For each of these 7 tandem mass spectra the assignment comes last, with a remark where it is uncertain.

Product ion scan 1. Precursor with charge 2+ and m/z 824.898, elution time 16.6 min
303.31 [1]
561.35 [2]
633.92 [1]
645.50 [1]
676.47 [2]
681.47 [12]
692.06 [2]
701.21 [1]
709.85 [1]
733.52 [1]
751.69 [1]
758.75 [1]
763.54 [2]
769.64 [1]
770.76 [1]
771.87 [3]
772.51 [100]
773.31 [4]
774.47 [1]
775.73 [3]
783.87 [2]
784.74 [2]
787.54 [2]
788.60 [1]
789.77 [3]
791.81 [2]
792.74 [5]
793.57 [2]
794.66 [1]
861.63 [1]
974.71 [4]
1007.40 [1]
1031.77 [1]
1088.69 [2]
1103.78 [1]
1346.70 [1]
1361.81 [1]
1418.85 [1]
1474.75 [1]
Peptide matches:
  VMEEEGLK(cam)DEEKR (less likely, 15%)
  VMEEEGLKD(cam)EEKR (less likely, 10%)
The site of the modification is ambiguous.
Marked peaks under the best match: 561.35 [y4], 676.47 [y5 +D], 974.71 [y7 +LK(cam)], 775.73 [y12^2], 1088.69 [b9], 1346.70 [b11 +EE]

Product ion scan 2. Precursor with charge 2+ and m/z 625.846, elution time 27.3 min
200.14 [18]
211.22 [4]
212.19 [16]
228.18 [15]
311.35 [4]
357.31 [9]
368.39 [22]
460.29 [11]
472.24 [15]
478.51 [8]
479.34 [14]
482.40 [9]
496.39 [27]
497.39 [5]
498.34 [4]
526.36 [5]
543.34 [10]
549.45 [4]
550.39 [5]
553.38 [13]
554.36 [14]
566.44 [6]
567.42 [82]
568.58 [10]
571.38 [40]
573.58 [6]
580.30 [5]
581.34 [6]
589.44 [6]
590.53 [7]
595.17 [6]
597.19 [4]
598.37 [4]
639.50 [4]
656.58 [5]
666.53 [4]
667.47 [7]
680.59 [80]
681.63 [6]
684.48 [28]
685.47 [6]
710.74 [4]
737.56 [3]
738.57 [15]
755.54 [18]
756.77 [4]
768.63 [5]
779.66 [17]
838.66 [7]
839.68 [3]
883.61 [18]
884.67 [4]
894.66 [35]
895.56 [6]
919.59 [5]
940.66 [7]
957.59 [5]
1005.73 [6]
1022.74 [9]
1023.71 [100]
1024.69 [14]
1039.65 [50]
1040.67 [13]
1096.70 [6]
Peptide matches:
  NIEDVIAQGVGK(+8) (almost certain, 99%)
Marked peaks: 212.19 [y2 +GK(+8)], 311.35 [y3 +V], 368.39 [y4 +G], 496.39 [y5 +Q], 567.42 [y6 +A], 680.59 [y7 +I], 779.66 [y8 +V], 894.66 [y9 +D], 1023.71 [y10 +E], 228.18 [b2 +NI], 357.31 [b3 +E], 472.24 [b4 +D], 571.38 [b5 +V], 684.48 [b6 +I], 755.54 [b7 +A], 883.61 [b8 +Q], 940.66 [b9 +G], 1039.65 [b10 +V], 1096.70 [b11 +G], 479.34 [y5-17], 549.45 [y6-18], 550.39 [y6-17], 1005.73 [y10-18], 211.22 [b2-17], 553.38 [b5-18], 554.36 [b5-17], 666.53 [b6-18], 667.47 [b6-17], 737.56 [b7-18], 738.57 [b7-17], 200.14 [a2], 543.34 [a5], 497.39 [y5 isotope], 568.58 [y6 isotope], 681.63 [y7 isotope], 685.47 [b6 isotope], 884.67 [b8 isotope], 895.56 [y9 isotope], 1024.69 [y10 isotope], 1040.67 [b10 isotope]

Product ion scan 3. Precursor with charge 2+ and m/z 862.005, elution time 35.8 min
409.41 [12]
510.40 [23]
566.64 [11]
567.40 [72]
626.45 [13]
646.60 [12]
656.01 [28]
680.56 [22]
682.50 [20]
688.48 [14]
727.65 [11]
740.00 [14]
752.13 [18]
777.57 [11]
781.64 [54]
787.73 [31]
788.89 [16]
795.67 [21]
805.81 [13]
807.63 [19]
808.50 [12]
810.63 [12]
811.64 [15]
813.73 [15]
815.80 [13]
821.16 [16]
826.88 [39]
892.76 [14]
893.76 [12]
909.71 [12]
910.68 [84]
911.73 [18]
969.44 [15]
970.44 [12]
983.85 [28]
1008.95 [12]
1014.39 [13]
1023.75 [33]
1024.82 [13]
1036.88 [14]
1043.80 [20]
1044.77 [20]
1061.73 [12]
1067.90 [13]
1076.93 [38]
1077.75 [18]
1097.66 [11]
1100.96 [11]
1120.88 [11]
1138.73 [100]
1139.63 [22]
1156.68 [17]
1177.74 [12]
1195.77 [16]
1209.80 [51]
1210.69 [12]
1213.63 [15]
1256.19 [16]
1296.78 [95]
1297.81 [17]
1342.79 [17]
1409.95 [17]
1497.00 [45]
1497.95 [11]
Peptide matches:
  ILSISADIETIGEILK(+8) (almost certain, 99%)
Marked peaks: 510.40 [y4], 567.40 [y5 +G], 680.56 [y6 +I], 781.64 [y7 +T], 910.68 [y8 +E], 1023.75 [y9 +I], 1138.73 [y10 +D], 1209.80 [y11 +A], 1296.78 [y12 +S], 1409.95 [y13 +I], 1497.00 [y14 +S], 805.81 [y15^2 +L], 1043.80 [b10], 1156.68 [b11 +I], 1213.63 [b12 +G], 1342.79 [b13 +E], 409.41 [b4-18], 682.50 [b7-18], 1195.77 [b12-18], 911.73 [y8 isotope], 1024.82 [y9 isotope], 1139.63 [y10 isotope], 1210.69 [y11 isotope], 1297.81 [y12 isotope], 1497.95 [y14 isotope]

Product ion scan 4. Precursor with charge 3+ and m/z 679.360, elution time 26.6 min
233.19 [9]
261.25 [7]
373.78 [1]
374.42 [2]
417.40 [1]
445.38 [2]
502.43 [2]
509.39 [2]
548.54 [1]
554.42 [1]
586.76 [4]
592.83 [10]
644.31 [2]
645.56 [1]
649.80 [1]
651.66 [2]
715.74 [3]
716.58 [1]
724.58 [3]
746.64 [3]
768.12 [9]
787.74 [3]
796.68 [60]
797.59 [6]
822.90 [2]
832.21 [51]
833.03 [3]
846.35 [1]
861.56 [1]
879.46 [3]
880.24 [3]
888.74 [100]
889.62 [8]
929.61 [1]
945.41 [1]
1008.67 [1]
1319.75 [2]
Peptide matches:
  FILAGSQPDVFDTK(+8)PQEK(+8) (almost certain, 99%)
Marked peaks: 509.39 [y4], 746.64 [y6 +TK(+8)], 861.56 [y7 +D], 1008.67 [y8 +F], 1319.75 [y11 +PDV], 724.58 [y12^2 +Q], 768.12 [y13^2 +S], 796.68 [y14^2 +G], 832.21 [y15^2 +A], 888.74 [y16^2 +L], 592.83 [y16^3], 261.25 [b2 +FI], 374.42 [b3 +L], 445.38 [b4 +A], 502.43 [b5 +G], 929.61 [b9], 787.74 [y14-18^2], 879.46 [y16-18^2], 233.19 [a2]

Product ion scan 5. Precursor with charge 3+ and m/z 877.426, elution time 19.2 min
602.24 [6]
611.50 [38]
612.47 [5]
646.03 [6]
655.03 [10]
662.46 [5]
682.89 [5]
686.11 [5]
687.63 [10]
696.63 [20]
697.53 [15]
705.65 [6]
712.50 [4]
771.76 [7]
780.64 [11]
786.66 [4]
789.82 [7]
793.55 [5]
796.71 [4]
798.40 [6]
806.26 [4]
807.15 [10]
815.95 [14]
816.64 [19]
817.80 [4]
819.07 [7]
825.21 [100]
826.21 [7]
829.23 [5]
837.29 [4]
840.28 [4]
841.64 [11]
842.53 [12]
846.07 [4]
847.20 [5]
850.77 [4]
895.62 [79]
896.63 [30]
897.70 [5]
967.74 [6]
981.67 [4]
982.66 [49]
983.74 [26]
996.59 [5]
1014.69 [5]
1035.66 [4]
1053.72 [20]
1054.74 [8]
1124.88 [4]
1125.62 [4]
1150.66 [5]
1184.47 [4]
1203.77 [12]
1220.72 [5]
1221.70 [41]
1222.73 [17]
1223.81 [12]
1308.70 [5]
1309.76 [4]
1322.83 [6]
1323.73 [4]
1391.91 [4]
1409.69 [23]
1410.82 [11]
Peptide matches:
  AK(+8)PAAQSEEETATSPAASPTPQSAER(+10) (highly likely, 90%)
Marked peaks: 895.62 [y8], 982.66 [y9 +S], 1053.72 [y10 +A], 1308.70 [y13 +SPA], 655.03 [y13^2], 662.46 [b7], 1150.66 [b11], 1322.83 [b13 +AT], 825.21 [b17^2], 967.74 [b20^2 +SPT], 1035.66 [y10-18], 780.64 [b16-18^2], 815.95 [b17-18^2], 611.50 [b12^2 or y12^2], 696.63 [b14-18^2 or y14-18^2], 1221.70 [y12 or b12], 1409.69 [b14 or y14], 896.63 [y8 isotope], 983.74 [y9 isotope], 1054.74 [y10 isotope], 1309.76 [y13 isotope], 1323.73 [b13 isotope]

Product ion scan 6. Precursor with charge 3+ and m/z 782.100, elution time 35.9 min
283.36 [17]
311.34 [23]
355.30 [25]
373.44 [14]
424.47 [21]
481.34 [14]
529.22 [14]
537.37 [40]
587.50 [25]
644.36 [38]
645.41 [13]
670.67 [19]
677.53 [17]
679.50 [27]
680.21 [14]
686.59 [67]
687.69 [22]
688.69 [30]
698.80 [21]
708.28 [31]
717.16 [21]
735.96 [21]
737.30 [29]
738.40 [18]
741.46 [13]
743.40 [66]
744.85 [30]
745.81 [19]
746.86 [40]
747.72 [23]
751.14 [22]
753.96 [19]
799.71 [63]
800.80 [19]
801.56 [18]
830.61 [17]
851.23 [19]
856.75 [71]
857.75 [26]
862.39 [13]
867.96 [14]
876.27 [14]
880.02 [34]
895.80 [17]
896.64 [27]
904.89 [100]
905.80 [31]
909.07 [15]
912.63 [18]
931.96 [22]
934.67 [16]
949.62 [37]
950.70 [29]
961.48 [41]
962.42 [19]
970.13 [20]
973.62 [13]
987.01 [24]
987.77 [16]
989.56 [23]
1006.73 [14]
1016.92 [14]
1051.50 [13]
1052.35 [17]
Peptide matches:
  YFILPDSLPLDTLLVD(cam)VEPK (less likely, 20%)
  YFILPDSLPLDTLLVDVE(cam)PK (less likely, 15%)
The site of the modification is ambiguous.
Marked peaks under the best match: 644.36 [y5], 743.40 [y6 +V], 904.89 [y16^2], 961.48 [y17^2 +L], 537.37 [b4], 949.62 [b8], 688.69 [b12^2], 744.85 [b13^2 +L], 851.23 [b15^2 +LV], 355.30 [y3-18], 735.96 [b13-18^2], 645.41 [y5 isotope]

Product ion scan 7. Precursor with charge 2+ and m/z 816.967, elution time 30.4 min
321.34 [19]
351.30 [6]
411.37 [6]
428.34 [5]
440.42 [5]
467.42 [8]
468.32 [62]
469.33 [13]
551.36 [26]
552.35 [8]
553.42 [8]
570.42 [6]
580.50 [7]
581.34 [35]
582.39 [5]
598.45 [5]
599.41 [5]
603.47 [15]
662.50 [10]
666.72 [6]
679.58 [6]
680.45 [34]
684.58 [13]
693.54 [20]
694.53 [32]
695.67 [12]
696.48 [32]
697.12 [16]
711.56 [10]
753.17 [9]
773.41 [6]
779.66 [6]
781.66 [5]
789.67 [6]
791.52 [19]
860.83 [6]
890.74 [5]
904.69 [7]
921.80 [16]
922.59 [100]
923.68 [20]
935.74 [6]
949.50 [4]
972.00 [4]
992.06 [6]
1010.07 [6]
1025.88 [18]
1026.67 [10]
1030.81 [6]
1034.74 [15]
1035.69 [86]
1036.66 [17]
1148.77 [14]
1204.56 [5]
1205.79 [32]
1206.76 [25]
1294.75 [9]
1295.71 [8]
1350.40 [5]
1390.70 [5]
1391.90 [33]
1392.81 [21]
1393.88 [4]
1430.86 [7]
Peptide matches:
  QLWGLLIEETEK(+8)R(+10) (almost certain, 99%)
Marked peaks: 321.34 [y2 +K(+8)R(+10)], 551.36 [y4 +TE], 680.45 [y5 +E], 922.59 [y7 +IE], 1035.69 [y8 +L], 1148.77 [y9 +L], 1205.79 [y10 +G], 603.47 [y10^2], 1391.90 [y11 +W], 696.48 [y11^2], 753.17 [y12^2 +L], 428.34 [b3 +QLW], 598.45 [b5 +GL], 711.56 [b6 +L], 662.50 [y5-18], 791.52 [y6-18], 904.69 [y7-18], 411.37 [b3-17], 467.42 [b4-18], 468.32 [b4-17], 580.50 [b5-18], 581.34 [b5-17], 693.54 [b6-18], 694.53 [b6-17], 935.74 [b8-18], 1294.75 [b11-18], 1430.86 [b12-18], 570.42 [a5], 469.33 [b4-17 isotope], 552.35 [y4 isotope], 582.39 [b5-17 isotope], 695.67 [b6-17 isotope], 923.68 [y7 isotope], 1036.66 [y8 isotope], 1206.76 [y10 isotope], 1392.81 [y11 isotope]

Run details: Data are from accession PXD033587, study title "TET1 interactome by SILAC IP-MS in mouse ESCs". Species sampled: Mus musculus. FLAG immunoprecipitation, SDS elution, SDS-PAGE with 5-7 gel slices per lane, trypsin digestion; nano reverse-phase C18 LC, LTQ-Orbitrap Velos with CID; SILAC light versus heavy (Lys6 or Lys8/Arg10) label swap. Sample details: material: embryonic stem cells; silac mix: empty vector IP (light) vs Tet1 FLAG IP (heavy). The digest was prepared with trypsin. Acquired on LTQ Orbitrap Velos with CID. Expect fragment mass errors of up to 0.5 m/z.